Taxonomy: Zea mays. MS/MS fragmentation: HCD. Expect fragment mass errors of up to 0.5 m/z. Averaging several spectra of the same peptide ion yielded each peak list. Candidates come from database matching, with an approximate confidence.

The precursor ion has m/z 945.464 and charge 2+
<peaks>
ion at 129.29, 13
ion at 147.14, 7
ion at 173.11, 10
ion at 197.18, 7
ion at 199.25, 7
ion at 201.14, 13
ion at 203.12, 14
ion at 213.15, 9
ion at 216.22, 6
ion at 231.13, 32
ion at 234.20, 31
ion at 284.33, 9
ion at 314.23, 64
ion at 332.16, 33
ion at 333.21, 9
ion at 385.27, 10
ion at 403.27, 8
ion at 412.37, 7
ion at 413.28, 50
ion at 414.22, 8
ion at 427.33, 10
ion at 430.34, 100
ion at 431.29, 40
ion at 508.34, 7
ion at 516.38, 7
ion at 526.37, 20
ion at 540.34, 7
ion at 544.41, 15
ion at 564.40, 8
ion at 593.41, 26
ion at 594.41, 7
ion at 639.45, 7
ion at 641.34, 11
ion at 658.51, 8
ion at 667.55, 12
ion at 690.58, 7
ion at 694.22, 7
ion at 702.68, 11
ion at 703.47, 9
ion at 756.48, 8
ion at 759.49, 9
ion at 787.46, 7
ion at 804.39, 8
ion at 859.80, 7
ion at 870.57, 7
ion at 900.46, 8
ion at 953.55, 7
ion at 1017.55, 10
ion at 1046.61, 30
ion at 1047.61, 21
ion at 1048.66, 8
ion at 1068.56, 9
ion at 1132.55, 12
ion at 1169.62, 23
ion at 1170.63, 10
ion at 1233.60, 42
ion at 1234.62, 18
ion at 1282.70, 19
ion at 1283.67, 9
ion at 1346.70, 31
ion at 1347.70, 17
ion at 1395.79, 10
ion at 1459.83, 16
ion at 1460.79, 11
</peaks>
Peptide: TETVIITDM(ox)NYYPVSK, 99%
Modifications: oxidation on M9 | Chemical formula: C84H132N18O29S
Peaks accounted for: 147.14 = y(1) | 203.12 = a(2) | 213.15 = b(2)-H2O | 216.22 = y(2)-H2O | 231.13 = b(2) | 234.20 = y(2) | 314.23 = b(3)-H2O | 332.16 = b(3) | 403.27 = a(4) | 412.37 = y(4)-H2O | 413.28 = b(4)-H2O | 430.34 = y(4) | 516.38 = a(5) | 526.37 = b(5)-H2O | 544.41 = b(5) | 593.41 = y(5) | 594.41 = y(5) isotope | 639.45 = b(6)-H2O | 756.48 = y(6) | 870.57 = y(7) | 1017.55 = y(8) | 1132.55 = y(9) | 1233.60 = y(10) | 1234.62 = y(10) isotope | 1346.70 = y(11) | 1347.70 = y(11) isotope | 1459.83 = y(12)